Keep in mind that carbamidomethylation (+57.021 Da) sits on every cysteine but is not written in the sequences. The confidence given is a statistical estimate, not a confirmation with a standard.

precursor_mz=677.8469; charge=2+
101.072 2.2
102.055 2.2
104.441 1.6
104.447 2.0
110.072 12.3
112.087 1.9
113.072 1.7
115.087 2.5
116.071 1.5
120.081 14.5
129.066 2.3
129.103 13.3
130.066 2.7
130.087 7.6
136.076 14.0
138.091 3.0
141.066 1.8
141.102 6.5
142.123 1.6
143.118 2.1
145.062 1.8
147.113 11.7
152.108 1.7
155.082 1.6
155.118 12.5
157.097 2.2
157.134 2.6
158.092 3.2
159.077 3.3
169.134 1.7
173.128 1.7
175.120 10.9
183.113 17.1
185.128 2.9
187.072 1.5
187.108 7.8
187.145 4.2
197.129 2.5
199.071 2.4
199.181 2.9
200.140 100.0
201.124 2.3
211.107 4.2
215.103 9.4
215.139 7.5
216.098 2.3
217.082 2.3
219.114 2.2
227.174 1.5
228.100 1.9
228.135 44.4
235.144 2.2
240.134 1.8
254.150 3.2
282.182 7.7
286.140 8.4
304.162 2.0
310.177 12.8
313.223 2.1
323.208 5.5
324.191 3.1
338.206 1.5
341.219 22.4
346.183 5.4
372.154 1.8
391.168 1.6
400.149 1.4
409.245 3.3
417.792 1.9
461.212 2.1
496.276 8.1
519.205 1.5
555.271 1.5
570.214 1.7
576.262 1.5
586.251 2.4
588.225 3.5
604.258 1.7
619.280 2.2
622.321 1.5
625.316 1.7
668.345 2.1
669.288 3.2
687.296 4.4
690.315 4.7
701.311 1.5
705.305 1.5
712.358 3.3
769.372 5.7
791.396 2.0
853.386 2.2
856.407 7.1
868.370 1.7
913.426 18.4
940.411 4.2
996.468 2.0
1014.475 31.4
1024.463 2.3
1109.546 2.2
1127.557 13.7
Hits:
* NLLTGSGSESVYK [very strong]
Elemental formula: C58H95N15O22
Monoisotopic mass: 1353.6776 Da
Precursor error: +1.2 ppm
Intensity explained: 63%
Observed mass: 1353.679 Da
Stretches of unproven order: N1-L2
Identified fragments: 102.06 -> imm(E); 129.10 -> y1-H2O; 130.09 -> y1-NH3; 136.08 -> imm(Y); 141.07 -> int TG-H2O; 145.06 -> int GS; 147.11 -> y1; 159.08 -> int TG; 187.11 -> int SV; 187.15 -> int LT-CO; 197.13 -> int LT-H2O; 199.07 -> int SE-H2O; 199.18 -> int LL-CO; 200.14 -> a2; 211.11 -> b2-NH3; 215.14 -> int LT; 217.08 -> int SE; 227.17 -> int LL; 228.14 -> b2; 310.18 -> y2; 313.22 -> a3; 323.21 -> b3-H2O; 324.19 -> b3-NH3; 341.22 -> b3; 409.25 -> y3; 496.28 -> y4; 555.27 -> y11-H2O 2+; 625.32 -> y5; 712.36 -> y6; 769.37 -> y7; 856.41 -> y8; 913.43 -> y9; 996.47 -> y10-H2O; 1014.48 -> y10; 1109.55 -> y11-H2O; 1127.56 -> y11

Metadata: Sample origin: Bordetella bronchiseptica. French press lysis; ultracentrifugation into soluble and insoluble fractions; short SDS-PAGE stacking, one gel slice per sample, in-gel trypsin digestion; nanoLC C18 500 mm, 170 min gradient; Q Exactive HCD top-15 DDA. The peptides come from proteins digested with trypsin. Mass spectrometer used: Q Exactive.